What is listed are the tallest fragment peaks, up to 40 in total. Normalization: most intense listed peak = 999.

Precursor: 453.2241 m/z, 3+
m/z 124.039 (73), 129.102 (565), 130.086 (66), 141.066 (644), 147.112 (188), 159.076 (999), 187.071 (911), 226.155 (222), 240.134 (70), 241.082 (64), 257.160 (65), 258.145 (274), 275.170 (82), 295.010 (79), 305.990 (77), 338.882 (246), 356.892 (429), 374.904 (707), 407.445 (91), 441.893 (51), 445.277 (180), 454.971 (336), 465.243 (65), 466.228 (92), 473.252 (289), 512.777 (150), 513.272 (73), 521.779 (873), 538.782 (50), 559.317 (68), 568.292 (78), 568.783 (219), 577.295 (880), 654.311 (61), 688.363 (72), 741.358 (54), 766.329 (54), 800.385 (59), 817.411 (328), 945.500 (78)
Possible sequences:
1. GEEPKEENGLQK | near certain
Mods: none
Error: -1.2 ppm
Explained intensity: 64%
From protein: BRCA1-A complex subunit RAP80 (UIMC1, Q96RL1)
Position in protein: 48-59
Precursor neutral mass: 1356.650 Da
Residues whose order the peaks leave open: G1-E2, G9-L10
Explained peaks:
m/z 124.039 (73) (none), 129.102 (565) (y1-H2O), 130.086 (66) (y1-NH3), 141.066 (644) (none), 147.112 (188) (y1), 159.076 (999) (a2), 187.071 (911) (b2), 226.155 (222) (internal PK), 240.134 (70) (none), 241.082 (64) (none), 257.160 (65) (y2-H2O), 258.145 (274) (y2-NH3), 275.170 (82) (y2), 295.010 (79) (none), 305.990 (77) (none), 338.882 (246) (none), 356.892 (429) (none), 374.904 (707) (none), 407.445 (91) (none), 441.893 (51) (none), 445.277 (180) (y4), 454.971 (336) (none), 465.243 (65) (none), 466.228 (92) (none), 473.252 (289) (y8++), 512.777 (150) (y9-H2O++), 513.272 (73) (y9-NH3++), 521.779 (873) (y9++), 538.782 (50) (none), 559.317 (68) (y5), 568.292 (78) (none), 568.783 (219) (none), 577.295 (880) (y10-H2O++), 654.311 (61) (none), 688.363 (72) (y6), 741.358 (54) (none), 766.329 (54) (none), 800.385 (59) (y7-NH3), 817.411 (328) (y7), 945.500 (78) (y8)

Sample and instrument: The sample derives from Homo sapiens. The fragments were produced by HCD.